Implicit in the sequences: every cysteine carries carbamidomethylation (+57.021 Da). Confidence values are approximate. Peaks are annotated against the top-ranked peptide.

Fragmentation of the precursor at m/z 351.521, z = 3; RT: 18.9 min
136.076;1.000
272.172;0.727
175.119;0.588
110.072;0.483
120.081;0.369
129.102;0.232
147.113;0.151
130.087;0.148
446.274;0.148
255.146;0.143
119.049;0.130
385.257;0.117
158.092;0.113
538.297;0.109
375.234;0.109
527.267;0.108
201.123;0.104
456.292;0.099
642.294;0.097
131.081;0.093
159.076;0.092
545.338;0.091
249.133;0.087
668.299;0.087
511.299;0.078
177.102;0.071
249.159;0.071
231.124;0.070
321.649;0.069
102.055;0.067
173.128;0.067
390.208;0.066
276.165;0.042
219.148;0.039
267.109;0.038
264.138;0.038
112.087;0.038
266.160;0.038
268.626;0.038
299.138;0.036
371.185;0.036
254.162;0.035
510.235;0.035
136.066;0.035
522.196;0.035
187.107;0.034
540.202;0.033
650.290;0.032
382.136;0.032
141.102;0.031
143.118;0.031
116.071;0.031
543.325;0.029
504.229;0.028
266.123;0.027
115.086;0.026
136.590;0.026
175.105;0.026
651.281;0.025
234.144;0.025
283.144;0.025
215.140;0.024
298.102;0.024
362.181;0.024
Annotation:
mz,ion
175.119,y1+ +R
272.172,y2+ +P
136.590,y2++
385.257,y3+ +I
456.292,y4+ +A
543.325,y5+ +S
266.160,b2+ +KH
510.235,b4+ +ED
299.138,b5++ +S
668.299,b6+ +A
158.092,y1-NH3+
254.162,y2-H2O+
255.146,y2-NH3+
249.133,b2-NH3+
650.290,b6-H2O+
382.136,internal HED
102.055,immonium E
110.072,immonium H
112.087,immonium R-NH3
Rank 1: KHEDSAIPR, confident
PTMs: none
Monoisotopic mass: 1051.5411 Da
Cleavages seen: 6 of 8
Protein: Cell division cycle 5-like protein (CDC5L, Q99459)
Position in protein: 757-765

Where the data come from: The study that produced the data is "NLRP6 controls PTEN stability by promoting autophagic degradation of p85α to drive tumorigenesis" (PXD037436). The specimen is from Homo sapiens. Recorded for this sample: treatment: Flag-p85α plasmid transfection; extract: anti-Flag immunoprecipitation, SDS-PAGE in-gel digest. Protein cleavage by trypsin. The fragmentation method was HCD, and the measurements were made on Q Exactive.